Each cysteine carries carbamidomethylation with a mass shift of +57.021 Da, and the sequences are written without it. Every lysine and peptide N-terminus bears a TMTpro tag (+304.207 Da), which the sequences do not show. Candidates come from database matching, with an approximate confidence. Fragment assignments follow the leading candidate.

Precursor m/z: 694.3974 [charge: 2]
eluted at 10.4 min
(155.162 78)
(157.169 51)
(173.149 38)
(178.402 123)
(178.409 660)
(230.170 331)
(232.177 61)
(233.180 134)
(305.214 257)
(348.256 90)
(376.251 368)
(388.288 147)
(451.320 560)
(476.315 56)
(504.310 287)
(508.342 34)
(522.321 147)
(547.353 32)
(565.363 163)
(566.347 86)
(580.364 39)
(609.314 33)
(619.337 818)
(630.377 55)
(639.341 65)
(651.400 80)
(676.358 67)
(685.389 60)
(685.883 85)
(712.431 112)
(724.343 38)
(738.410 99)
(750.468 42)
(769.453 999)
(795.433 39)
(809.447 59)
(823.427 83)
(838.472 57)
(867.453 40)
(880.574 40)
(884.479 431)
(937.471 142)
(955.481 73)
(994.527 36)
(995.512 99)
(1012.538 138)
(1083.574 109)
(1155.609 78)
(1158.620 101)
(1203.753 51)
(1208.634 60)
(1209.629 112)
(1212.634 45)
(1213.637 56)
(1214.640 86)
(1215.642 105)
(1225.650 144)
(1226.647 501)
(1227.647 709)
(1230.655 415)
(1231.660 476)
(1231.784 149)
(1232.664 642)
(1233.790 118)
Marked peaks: {"y1 +K": 451.320, "y2 +N": 565.363, "y3 +F": 712.431, "y4 +G": 769.453, "y5 +N[+0.9840]": 884.479, "y6 +Q": 1012.538, "b1 +A": 376.251, "b2 +Q": 504.310, "b3 +N[+0.9840]": 619.337, "b4 +G": 676.358, "b5 +F": 823.427, "b6 +N": 937.471, "y2-H2O": 547.353, "y5-NH3": 867.453, "y6-NH3": 995.512, "a1": 348.256, "a2": 476.315, "a5": 795.433, "p-H2O++": 685.389, "p-NH3++": 685.883, "tag ion": 305.214}
Matches: {"AQN[+0.9840]GFNK": "high"}
PTMs: deamidation on N3; Formula: C49[13C]14H100N12[15N]4O18; Theoretical neutral mass: 1386.7753 Da; Mass error: +3.6 ppm; Bond coverage: 6 of 6; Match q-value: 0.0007; Protein: SWI/SNF-related matrix-associated actin-dependent regulator of chromatin subfamily A containing DEAD/H box 1 (SMARCAD1, Q9H4L7); Protein positions: 336-342; Measured neutral mass: 1386.780 Da; Order taken from the database: none

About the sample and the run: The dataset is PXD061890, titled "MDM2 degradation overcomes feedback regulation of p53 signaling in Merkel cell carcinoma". Derived from Homo sapiens. The enzyme used for digestion was trypsin. Instrument: Orbitrap Fusion Lumos, HCD.